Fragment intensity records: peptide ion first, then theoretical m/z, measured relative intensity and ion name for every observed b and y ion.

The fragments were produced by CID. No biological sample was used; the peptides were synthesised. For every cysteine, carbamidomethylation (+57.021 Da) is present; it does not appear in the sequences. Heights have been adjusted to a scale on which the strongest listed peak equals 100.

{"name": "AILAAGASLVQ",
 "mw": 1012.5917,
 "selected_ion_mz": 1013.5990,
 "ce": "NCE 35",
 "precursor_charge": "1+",
 "peaks": [[298.213,1,"b3"],[359.229,1,"y3"],[369.250,1,"b4"],[440.287,1,"b5"],[446.261,1,"y4"],[497.308,2,"b6"],[517.298,3,"y5"],[568.345,10,"b7"],[574.320,15,"y6"],[645.357,11,"y7"],[655.377,12,"b8"],[716.394,7,"y8"],[768.461,48,"b9"],[829.478,6,"y9"],[867.530,100,"b10"],[942.562,1,"y10"]]}

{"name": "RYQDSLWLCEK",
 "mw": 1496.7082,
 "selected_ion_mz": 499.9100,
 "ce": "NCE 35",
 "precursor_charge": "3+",
 "peaks": [[147.113,1,"y1"],[160.589,1,"b2^2"],[224.619,1,"b3^2"],[275.139,7,"y4^2"],[276.155,4,"y2"],[282.132,2,"b4^2"],[320.172,1,"b2"],[325.648,20,"b5^2"],[368.178,80,"y5^2"],[382.190,32,"b6^2"],[424.720,21,"y6^2"],[436.186,39,"y3"],[448.230,2,"b3"],[468.236,3,"y7^2"],[475.230,94,"b7^2"],[525.750,2,"y8^2"],[531.772,50,"b8^2"],[549.270,73,"y4"],[563.257,4,"b4"],[589.779,1,"y9^2"],[611.787,2,"b9^2"],[650.289,35,"b5"],[671.311,1,"y10^2"],[676.309,9,"b10^2"],[735.349,100,"y5"],[763.373,68,"b6"],[848.433,9,"y6"],[935.466,1,"y7"],[949.453,8,"b7"],[1050.492,1,"y8"],[1062.537,1,"b8"]]}

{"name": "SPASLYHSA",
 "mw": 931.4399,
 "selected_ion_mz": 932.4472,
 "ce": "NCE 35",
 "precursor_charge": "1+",
 "peaks": [[314.146,14,"y3"],[343.161,1,"b4"],[456.245,4,"b5"],[477.209,16,"y4"],[590.293,6,"y5"],[619.309,20,"b6"],[677.325,38,"y6"],[748.362,26,"y7"],[756.367,76,"b7"],[843.400,100,"b8"],[845.415,4,"y8"]]}

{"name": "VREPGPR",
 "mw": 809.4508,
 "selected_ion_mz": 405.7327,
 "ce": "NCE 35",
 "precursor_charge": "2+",
 "peaks": [[175.119,11,"y1"],[256.177,12,"b2"],[270.150,4,"b5^2"],[272.172,15,"y2"],[278.148,2,"y5^2"],[329.193,14,"y3"],[356.198,17,"y6^2"],[385.219,71,"b3"],[426.246,100,"y4"],[482.272,8,"b4"],[539.294,20,"b5"],[555.289,21,"y5"],[636.346,7,"b6"],[711.390,2,"y6"]]}

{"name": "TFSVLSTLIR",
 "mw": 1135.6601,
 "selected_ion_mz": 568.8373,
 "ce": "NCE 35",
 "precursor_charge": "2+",
 "peaks": [[175.119,6,"y1"],[249.123,25,"b2"],[288.203,18,"y2"],[295.187,1,"y5^2"],[336.155,8,"b3"],[401.263,10,"y7^2"],[401.287,10,"y3"],[435.224,14,"b4"],[444.779,4,"y8^2"],[502.335,23,"y4"],[518.313,4,"y9^2"],[548.308,24,"b5"],[589.367,65,"y5"],[635.340,7,"b6"],[702.451,67,"y6"],[736.388,4,"b7"],[801.519,15,"y7"],[849.472,7,"b8"],[888.551,100,"y8"],[962.556,6,"b9"],[1035.620,1,"y9"]]}

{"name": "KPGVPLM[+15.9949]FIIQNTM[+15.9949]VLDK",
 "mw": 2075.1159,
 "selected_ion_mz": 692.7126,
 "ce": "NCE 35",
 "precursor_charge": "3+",
 "peaks": [[226.155,7,"b2"],[240.152,3,"b5^2"],[262.140,20,"y2"],[283.176,4,"b3"],[311.167,3,"y5^2"],[370.212,7,"b7^2"],[375.224,18,"y3"],[382.245,48,"b4"],[443.746,14,"b8^2"],[474.292,33,"y4"],[479.298,9,"b5"],[482.742,16,"y8^2"],[500.288,33,"b9^2"],[539.284,24,"y9^2"],[556.830,32,"b10^2"],[592.382,16,"b6"],[595.826,19,"y10^2"],[621.328,80,"y5"],[669.360,39,"y11^2"],[677.881,50,"b12^2"],[722.375,31,"y6"],[728.405,21,"b13^2"],[739.417,10,"b7"],[799.420,6,"y13^2"],[801.923,27,"b14^2"],[836.418,72,"y7"],[847.946,10,"y14^2"],[851.457,51,"b15^2"],[886.486,18,"b8"],[897.481,12,"y15^2"],[907.999,100,"b16^2"],[925.991,70,"y16^2"],[964.477,56,"y8"],[965.512,71,"b17^2"],[974.518,18,"y17^2"],[999.570,25,"b9"],[1077.561,36,"y9"],[1112.654,20,"b10"],[1190.645,3,"y10"],[1240.712,4,"b11"],[1337.713,1,"y11"],[1484.749,1,"y12"],[1701.907,1,"b15"]]}

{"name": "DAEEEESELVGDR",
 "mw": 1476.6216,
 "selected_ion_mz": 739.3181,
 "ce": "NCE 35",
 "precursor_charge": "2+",
 "peaks": [[290.146,6,"y2"],[316.114,5,"b3"],[347.167,88,"y3"],[388.201,2,"y7^2"],[445.157,9,"b4"],[446.236,40,"y4"],[517.243,1,"y9^2"],[559.320,27,"y5"],[574.199,12,"b5"],[581.765,1,"y10^2"],[646.286,17,"y11^2"],[688.362,16,"y6"],[703.242,21,"b6"],[775.394,35,"y7"],[790.274,10,"b7"],[904.437,27,"y8"],[919.316,19,"b8"],[1032.400,43,"b9"],[1033.480,35,"y9"],[1131.469,100,"b10"],[1162.522,20,"y10"],[1188.490,10,"b11"],[1291.565,2,"y11"],[1303.517,6,"b12"]]}

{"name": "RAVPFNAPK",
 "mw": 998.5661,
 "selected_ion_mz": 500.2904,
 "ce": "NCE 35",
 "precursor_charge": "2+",
 "peaks": [[147.113,2,"y1"],[212.637,1,"b4^2"],[215.126,1,"y4^2"],[228.146,2,"b2"],[244.166,50,"y2"],[286.171,2,"b5^2"],[315.203,4,"y3"],[327.214,20,"b3"],[337.187,1,"y6^2"],[343.193,6,"b6^2"],[378.711,8,"b7^2"],[386.721,2,"y7^2"],[424.267,2,"b4"],[427.238,5,"b8^2"],[429.246,4,"y4"],[571.335,5,"b5"],[576.314,1,"y5"],[673.367,13,"y6"],[685.378,18,"b6"],[756.415,100,"b7"],[772.435,3,"y7"],[843.472,5,"y8"],[853.468,7,"b8"]]}

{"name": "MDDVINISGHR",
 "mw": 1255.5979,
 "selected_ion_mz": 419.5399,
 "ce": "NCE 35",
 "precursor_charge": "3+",
 "peaks": [[175.119,22,"y1"],[185.103,12,"y3^2"],[228.619,11,"y4^2"],[247.075,14,"b2"],[285.161,5,"y5^2"],[312.178,3,"y2"],[342.183,13,"y6^2"],[362.102,12,"b3"],[369.199,19,"y3"],[398.725,32,"y7^2"],[448.259,11,"y8^2"],[456.231,79,"y4"],[461.170,8,"b4"],[505.773,53,"y9^2"],[541.750,4,"b10^2"],[563.286,100,"y10^2"],[569.315,10,"y5"],[574.254,5,"b5"],[683.358,7,"y6"],[688.297,13,"b6"],[796.442,1,"y7"],[801.381,3,"b7"],[895.511,1,"y8"]]}

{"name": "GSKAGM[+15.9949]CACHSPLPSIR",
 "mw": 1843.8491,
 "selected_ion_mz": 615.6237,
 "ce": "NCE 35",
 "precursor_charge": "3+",
 "peaks": [[175.119,1,"y1"],[201.111,1,"b5^2"],[273.156,4,"b3"],[288.203,1,"y2"],[293.190,1,"y5^2"],[341.716,2,"y6^2"],[344.193,10,"b4"],[354.644,1,"b7^2"],[375.235,1,"y3"],[385.232,3,"y7^2"],[390.162,1,"b8^2"],[401.214,1,"b5"],[453.761,7,"y8^2"],[470.178,2,"b9^2"],[472.288,25,"y4"],[533.777,3,"y9^2"],[538.707,26,"b10^2"],[569.295,7,"y10^2"],[582.223,100,"b11^2"],[585.372,11,"y5"],[649.311,3,"y11^2"],[682.425,99,"y6"],[687.292,11,"b13^2"],[708.280,6,"b7"],[722.828,3,"y12^2"],[751.339,47,"y13^2"],[769.457,30,"y7"],[779.317,8,"b8"],[779.334,8,"b15^2"],[786.858,71,"y14^2"],[835.876,6,"b16^2"],[850.905,5,"y15^2"],[894.421,1,"y16^2"],[906.516,6,"y8"],[939.348,6,"b9"],[1066.546,2,"y9"],[1076.407,2,"b10"],[1137.583,1,"y10"],[1163.439,2,"b11"],[1373.576,1,"b13"]]}

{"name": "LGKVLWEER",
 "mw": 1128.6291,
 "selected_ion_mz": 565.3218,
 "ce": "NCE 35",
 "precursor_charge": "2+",
 "peaks": [[171.113,1,"b2"],[175.119,6,"y1"],[256.184,1,"b5^2"],[299.208,18,"b3"],[304.162,29,"y2"],[310.145,1,"y4^2"],[349.223,1,"b6^2"],[398.276,51,"b4"],[413.745,1,"b7^2"],[416.222,1,"y6^2"],[433.204,16,"y3"],[478.266,2,"b8^2"],[480.269,45,"y7^2"],[508.780,31,"y8^2"],[511.360,46,"b5"],[619.283,51,"y4"],[697.440,11,"b6"],[732.367,100,"y5"],[826.482,17,"b7"],[831.436,62,"y6"],[955.525,7,"b8"],[959.531,2,"y7"],[1016.552,2,"y8"]]}